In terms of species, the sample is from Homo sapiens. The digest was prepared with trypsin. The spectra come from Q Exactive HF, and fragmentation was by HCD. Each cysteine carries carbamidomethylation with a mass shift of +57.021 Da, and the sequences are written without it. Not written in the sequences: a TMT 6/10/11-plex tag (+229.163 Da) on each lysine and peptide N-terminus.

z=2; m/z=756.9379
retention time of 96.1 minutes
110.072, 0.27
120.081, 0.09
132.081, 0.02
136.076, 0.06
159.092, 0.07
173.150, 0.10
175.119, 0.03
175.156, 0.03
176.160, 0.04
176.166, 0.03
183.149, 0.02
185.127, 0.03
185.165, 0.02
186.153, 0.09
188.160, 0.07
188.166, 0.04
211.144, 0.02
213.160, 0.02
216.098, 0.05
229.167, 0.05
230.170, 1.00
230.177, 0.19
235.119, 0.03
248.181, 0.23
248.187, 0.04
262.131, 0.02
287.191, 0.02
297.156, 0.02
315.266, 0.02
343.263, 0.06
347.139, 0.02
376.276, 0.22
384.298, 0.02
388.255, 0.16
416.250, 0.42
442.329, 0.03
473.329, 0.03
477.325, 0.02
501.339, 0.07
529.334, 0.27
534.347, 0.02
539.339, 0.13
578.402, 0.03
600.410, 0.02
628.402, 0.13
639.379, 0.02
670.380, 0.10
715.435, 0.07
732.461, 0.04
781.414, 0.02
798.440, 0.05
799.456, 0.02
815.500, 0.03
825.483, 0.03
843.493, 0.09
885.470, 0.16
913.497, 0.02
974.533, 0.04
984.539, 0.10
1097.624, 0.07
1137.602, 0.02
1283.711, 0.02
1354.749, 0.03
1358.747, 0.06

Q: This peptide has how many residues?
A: 8 amino acid residues.

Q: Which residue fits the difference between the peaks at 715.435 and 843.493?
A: Gap: 128.058 | Match: glutamine (Q) | Residue mass: 128.059

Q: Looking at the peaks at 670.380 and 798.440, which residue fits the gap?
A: The separation is 128.060, consistent with glutamine (Q) at residue mass 128.059.

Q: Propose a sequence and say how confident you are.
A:
- WIVSQMYK: very strong, 99%

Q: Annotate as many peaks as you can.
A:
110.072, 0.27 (unassigned)
120.081, 0.09 (unassigned)
132.081, 0.02 (unassigned)
136.076, 0.06 (Imm-Y)
159.092, 0.07 (Imm-W)
173.150, 0.10 (unassigned)
175.119, 0.03 (unassigned)
175.156, 0.03 (unassigned)
176.160, 0.04 (unassigned)
176.166, 0.03 (unassigned)
183.149, 0.02 (unassigned)
185.127, 0.03 (unassigned)
185.165, 0.02 (internal IV-CO)
186.153, 0.09 (unassigned)
188.160, 0.07 (unassigned)
188.166, 0.04 (unassigned)
211.144, 0.02 (unassigned)
213.160, 0.02 (internal IV)
216.098, 0.05 (internal SQ)
229.167, 0.05 (unassigned)
230.170, 1.00 (cleaved tag)
230.177, 0.19 (unassigned)
235.119, 0.03 (unassigned)
248.181, 0.23 (unassigned)
248.187, 0.04 (unassigned)
262.131, 0.02 (unassigned)
287.191, 0.02 (unassigned)
297.156, 0.02 (unassigned)
315.266, 0.02 (unassigned)
343.263, 0.06 (unassigned)
347.139, 0.02 (internal SQM)
376.276, 0.22 (y1)
384.298, 0.02 (unassigned)
388.255, 0.16 (a1)
416.250, 0.42 (b1)
442.329, 0.03 (unassigned)
473.329, 0.03 (unassigned)
477.325, 0.02 (unassigned)
501.339, 0.07 (a2)
529.334, 0.27 (b2)
534.347, 0.02 (unassigned)
539.339, 0.13 (y2)
578.402, 0.03 (unassigned)
600.410, 0.02 (a3)
628.402, 0.13 (b3)
639.379, 0.02 (unassigned)
670.380, 0.10 (y3)
715.435, 0.07 (b4)
732.461, 0.04 (unassigned)
781.414, 0.02 (y4-NH3)
798.440, 0.05 (y4)
799.456, 0.02 (unassigned)
815.500, 0.03 (a5)
825.483, 0.03 (b5-H2O)
843.493, 0.09 (b5)
885.470, 0.16 (y5)
913.497, 0.02 (unassigned)
974.533, 0.04 (b6)
984.539, 0.10 (y6)
1097.624, 0.07 (y7)
1137.602, 0.02 (b7)
1283.711, 0.02 (unassigned)
1354.749, 0.03 (unassigned)
1358.747, 0.06 (unassigned)

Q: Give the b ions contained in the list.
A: b1, b2, b3, b4, b5, b6 and b7.

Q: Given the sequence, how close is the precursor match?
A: The computed m/z is 756.9361; the error is therefore +2.4 ppm.

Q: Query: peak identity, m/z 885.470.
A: That peak, m/z 885.470, is y5: the last 5 residues (SQMYK), charge 1+.